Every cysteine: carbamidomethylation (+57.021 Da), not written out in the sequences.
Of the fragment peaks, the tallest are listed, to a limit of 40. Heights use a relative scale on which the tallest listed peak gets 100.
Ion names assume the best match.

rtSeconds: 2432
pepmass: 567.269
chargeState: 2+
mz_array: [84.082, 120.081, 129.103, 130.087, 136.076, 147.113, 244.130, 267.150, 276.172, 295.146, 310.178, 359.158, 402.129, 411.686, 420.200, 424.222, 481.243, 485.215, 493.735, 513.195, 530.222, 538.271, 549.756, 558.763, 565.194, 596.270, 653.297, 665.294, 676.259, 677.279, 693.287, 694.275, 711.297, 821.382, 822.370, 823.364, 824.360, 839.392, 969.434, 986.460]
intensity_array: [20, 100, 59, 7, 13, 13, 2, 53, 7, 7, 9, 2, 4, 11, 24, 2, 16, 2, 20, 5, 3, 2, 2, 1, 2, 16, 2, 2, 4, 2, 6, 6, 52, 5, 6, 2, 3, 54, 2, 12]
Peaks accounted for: 147.113 y1 +K; 310.178 y2 +Y; 424.222 y3 +N; 481.243 y4 +G; 596.270 y5 +D; 711.297 y6 +D; 839.392 y7 +K; 420.200 y7²⁺; 986.460 y8 +F; 493.735 y8²⁺; 295.146 b2 +FF; 538.271 b4 +KD; 653.297 b5 +D; 824.360 b7 +GN; 129.103 y1-H2O; 130.087 y1-NH3; 694.275 y6-NH3; 821.382 y7-H2O; 822.370 y7-NH3; 411.686 y7-NH3²⁺; 969.434 y8-NH3; 693.287 b6-NH3; 485.215 b8-H2O²⁺; 267.150 a2; 244.130 int(KD); 276.172 int(FK); 359.158 int(KDD); 402.129 int(DDGN); 84.082 immonium K-NH3; 120.081 immonium F; 136.076 immonium Y
Top hit: FFKDDGNYK 0.99
Modifications: none
Monoisotopic mass: 1132.5189 Da
Intensity explained: 96%
Bond coverage: 8 of 8
Neutral mass: 1132.523 Da
Order not shown by the fragments: none

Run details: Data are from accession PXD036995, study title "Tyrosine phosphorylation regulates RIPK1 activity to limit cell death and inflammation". Organism: Homo sapiens. Conditions of this sample: strain: HEK293T; material: cells; genotype: overexpression of Flag-tagged human RIPK1; treatment: anti-Flag pull-down of Flag-RIPK1; extract: anti-Flag immunoprecipitate, in-gel tryptic digest. Digestion protease: trypsin. MS2 spectra: HCD, acquired on Orbitrap Fusion.